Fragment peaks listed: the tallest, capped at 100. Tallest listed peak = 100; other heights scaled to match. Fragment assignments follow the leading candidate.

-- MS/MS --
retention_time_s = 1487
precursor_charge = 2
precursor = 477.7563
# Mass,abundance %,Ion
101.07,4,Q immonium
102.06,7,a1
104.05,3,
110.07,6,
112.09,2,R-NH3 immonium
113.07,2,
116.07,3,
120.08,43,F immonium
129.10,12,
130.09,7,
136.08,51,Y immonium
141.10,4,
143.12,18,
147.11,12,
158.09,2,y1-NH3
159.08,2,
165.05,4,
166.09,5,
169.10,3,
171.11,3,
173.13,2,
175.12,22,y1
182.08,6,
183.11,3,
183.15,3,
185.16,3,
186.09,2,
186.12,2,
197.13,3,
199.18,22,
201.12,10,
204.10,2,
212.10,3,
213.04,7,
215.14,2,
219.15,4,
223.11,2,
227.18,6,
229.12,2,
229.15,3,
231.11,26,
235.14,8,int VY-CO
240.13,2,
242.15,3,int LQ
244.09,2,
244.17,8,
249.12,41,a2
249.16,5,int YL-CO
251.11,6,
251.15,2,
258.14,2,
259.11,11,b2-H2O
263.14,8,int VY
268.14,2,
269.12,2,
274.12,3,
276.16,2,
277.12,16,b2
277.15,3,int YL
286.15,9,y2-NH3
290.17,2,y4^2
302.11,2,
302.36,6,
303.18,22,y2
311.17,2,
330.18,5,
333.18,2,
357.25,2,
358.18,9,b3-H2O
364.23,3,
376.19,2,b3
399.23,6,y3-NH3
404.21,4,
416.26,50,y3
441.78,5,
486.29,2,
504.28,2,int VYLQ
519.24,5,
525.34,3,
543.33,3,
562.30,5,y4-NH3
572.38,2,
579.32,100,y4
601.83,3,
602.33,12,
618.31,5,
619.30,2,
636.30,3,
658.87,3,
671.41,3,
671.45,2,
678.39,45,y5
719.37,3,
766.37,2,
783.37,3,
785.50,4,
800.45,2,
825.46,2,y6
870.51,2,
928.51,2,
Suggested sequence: EFVYLQR [near certain]
Modifications: none | Elemental formula: C45H67N11O12 | Theoretical neutral mass: 953.4971 Da | Bonds covered: 6 of 6 | Observed mass: 953.498 Da

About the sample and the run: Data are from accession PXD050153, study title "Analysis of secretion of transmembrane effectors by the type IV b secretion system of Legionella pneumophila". Sample species: Legionella pneumophila. Protein cleavage by trypsin. The fragmentation method was HCD, and the measurements were made on Q Exactive.